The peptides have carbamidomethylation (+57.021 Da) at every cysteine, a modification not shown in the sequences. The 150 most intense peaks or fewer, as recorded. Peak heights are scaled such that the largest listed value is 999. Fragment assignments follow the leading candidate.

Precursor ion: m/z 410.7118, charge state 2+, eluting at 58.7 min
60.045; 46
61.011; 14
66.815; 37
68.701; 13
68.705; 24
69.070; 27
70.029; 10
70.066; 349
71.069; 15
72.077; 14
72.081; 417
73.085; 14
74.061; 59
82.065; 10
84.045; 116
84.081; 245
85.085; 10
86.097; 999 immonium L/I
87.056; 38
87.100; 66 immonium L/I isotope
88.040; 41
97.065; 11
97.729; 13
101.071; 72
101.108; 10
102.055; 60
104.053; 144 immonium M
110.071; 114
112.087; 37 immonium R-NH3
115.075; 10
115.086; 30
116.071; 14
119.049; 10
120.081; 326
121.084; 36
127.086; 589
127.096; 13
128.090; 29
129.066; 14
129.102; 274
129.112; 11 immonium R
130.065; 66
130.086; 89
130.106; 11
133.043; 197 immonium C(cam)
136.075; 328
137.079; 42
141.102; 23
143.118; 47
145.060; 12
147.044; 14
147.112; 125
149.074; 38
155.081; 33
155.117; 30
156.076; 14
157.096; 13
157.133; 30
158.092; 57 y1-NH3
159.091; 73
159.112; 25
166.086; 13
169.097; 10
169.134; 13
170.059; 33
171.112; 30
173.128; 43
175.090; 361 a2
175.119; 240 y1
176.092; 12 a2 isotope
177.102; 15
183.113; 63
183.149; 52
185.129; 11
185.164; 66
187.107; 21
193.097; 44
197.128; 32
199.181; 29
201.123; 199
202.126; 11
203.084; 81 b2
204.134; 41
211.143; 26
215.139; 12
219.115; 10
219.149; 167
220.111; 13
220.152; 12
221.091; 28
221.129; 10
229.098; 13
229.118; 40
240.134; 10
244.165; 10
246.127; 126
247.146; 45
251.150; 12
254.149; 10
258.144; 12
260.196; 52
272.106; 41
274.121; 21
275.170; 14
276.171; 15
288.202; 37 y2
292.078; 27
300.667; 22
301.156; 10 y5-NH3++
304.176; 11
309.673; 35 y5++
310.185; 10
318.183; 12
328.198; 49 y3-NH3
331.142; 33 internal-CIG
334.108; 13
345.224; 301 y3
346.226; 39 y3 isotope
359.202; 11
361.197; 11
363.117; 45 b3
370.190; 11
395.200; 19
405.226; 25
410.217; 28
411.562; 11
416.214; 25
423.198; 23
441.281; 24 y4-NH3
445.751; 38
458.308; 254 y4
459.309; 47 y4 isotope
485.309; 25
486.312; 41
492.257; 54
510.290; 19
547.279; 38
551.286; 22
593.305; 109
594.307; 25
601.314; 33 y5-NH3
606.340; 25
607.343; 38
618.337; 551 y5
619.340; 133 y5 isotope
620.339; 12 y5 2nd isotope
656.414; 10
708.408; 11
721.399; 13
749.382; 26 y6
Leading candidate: AMCIGLR [confident, 99%]
Modified residues: only the fixed ones
Precursor error: -0.6 ppm
Matched intensity: 38%
Cleavages seen: 6 of 6
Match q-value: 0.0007
Order not shown by the fragments: none

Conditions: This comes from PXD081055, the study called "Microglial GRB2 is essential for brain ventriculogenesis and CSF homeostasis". In terms of species, the sample is from Mus musculus. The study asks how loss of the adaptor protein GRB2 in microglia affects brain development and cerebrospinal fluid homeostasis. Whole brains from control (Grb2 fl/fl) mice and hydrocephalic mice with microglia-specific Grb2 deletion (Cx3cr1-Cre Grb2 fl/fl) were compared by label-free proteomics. Recorded for this sample: material: whole brain; genotype: microglia-specific Grb2 knockout (Cx3cr1-Cre Grb2 fl/fl); health: hydrocephalus. Enzyme used for proteolysis: trypsin. The fragmentation method was HCD, and the measurements were made on Q Exactive Plus.